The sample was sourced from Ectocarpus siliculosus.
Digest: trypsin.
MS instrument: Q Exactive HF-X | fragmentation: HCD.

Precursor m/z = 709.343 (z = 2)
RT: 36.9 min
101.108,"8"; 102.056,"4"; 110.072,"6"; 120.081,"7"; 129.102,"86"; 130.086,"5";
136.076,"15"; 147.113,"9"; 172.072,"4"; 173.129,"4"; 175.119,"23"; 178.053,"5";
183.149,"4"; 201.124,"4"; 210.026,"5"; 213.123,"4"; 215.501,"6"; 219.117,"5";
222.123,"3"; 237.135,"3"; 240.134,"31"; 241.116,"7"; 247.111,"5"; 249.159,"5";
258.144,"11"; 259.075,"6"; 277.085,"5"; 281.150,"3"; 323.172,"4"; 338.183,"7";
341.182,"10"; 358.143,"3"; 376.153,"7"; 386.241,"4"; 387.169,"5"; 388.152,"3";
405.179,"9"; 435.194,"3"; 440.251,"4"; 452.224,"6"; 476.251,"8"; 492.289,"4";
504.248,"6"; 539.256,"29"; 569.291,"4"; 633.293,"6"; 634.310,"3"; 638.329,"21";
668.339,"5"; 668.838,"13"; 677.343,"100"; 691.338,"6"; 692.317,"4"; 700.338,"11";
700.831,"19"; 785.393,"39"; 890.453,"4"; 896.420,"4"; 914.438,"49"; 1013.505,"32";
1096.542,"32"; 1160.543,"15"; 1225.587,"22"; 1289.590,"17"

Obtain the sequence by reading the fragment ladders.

Precursor (2+) at m/z 709.343: neutral mass 1416.671 Da.

The y-ion series, read from the C-terminus, with a start of 19.018 (water plus a proton):
y1 175.119: +156.101 = R
y2 338.183: +163.064 = Y
y3 452.224: +114.041 = N
y4 539.256: +87.032 = S
y5 638.329: +99.073 = V
y6 785.393: +147.064 = F
y7 914.438: +129.045 = E
y8 1013.505: +99.067 = V
y9 1160.543: +147.038 = M(+15.99)
y10 1289.590: +129.047 = E
Subtracting the last y ion from MH+: 128.09 = K

b ladder from the N-terminus, baseline proton = 1.007:
b2 258.144: +257.137 = perhaps E + K, or R + T (order unknown)
b3 405.179: +147.035 = M(+15.99)
b4 504.248: +99.069 = V
b5 633.293: +129.045 = E

The spectrum matches KEM(ox)VEFVSNYR, whose calculated mass is 1416.671 Da.

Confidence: secure, 99%
Fragment assignments:
101.108  a1
102.056  Imm-E
120.081  Imm-F
136.076  Imm-Y
175.119  y1
219.117  internal M(ox)V-28
240.134  b2-18
241.116  b2-17
247.111  internal M(ox)V
258.144  b2
259.075  internal EM(ox)-18
277.085  internal EM(ox)
338.183  y2
341.182  b3-64
358.143  internal EM(ox)V-18
376.153  internal EM(ox)V
387.169  b3-18
388.152  b3-17
405.179  b3
435.194  y3-17
440.251  b4-64
452.224  y3
476.251  a4
504.248  b4
539.256  y4
569.291  b5-64
633.293  b5
638.329  y5
677.343  parent-64(2+)
700.338  parent-18(2+)
700.831  parent-17(2+)
785.393  y6
896.420  y7-18
914.438  y7
1013.505  y8
1096.542  y9-64
1160.543  y9
1225.587  y10-64
1289.590  y10